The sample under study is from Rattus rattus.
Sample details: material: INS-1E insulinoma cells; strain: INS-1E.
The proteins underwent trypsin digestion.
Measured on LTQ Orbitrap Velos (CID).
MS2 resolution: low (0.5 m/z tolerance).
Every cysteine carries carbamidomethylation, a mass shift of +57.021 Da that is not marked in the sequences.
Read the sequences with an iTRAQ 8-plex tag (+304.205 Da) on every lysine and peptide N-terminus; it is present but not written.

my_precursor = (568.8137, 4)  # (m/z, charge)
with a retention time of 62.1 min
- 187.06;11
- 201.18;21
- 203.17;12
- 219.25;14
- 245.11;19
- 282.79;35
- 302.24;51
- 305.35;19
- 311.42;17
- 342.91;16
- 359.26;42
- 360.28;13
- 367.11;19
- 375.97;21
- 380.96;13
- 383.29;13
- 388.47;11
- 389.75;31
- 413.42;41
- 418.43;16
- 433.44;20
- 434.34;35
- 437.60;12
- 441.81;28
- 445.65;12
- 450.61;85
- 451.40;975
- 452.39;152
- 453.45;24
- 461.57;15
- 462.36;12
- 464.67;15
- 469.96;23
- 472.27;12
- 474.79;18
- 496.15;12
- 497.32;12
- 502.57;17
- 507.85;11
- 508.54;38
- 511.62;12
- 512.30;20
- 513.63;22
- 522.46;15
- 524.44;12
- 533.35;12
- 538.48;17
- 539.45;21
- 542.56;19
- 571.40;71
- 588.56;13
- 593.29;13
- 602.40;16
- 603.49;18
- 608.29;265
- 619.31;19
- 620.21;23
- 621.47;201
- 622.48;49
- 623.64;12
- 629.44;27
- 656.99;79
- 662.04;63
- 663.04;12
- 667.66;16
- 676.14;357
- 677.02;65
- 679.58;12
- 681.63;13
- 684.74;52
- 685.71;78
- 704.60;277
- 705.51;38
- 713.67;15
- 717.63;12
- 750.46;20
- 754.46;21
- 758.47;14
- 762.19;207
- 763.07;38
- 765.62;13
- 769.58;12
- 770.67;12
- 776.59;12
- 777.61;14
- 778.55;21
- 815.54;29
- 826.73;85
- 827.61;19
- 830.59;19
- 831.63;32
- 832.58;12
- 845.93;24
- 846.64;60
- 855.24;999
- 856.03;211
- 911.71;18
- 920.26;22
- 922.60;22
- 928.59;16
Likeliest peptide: ELHLNDNPLGDEGLK
Posterior probability: 0.99
Mods: only the fixed ones
Chemical formula: C85[13C]14H162N26[15N]2O32
Calculated mass: 2271.2320 Da
Error: -2.8 ppm
Bond coverage: 7 of 14
From protein: Ribonuclease inhibitor (Rnh1, P29315)
Neutral mass: 2271.226 Da
Order not fixed by the main ion series: L2-L9
Peak assignments: 451.40: y_1 +K; 621.47: y_3 +GL; 922.60: y_6 +GDE; 920.26: y_14^2; 676.14: b_9^2; 704.60: b_10^2 +G; 762.19: b_11^2 +D; 826.73: b_12^2 +E; 855.24: b_13^2 +G; 452.39: y_1 13C; 622.48: y_3 13C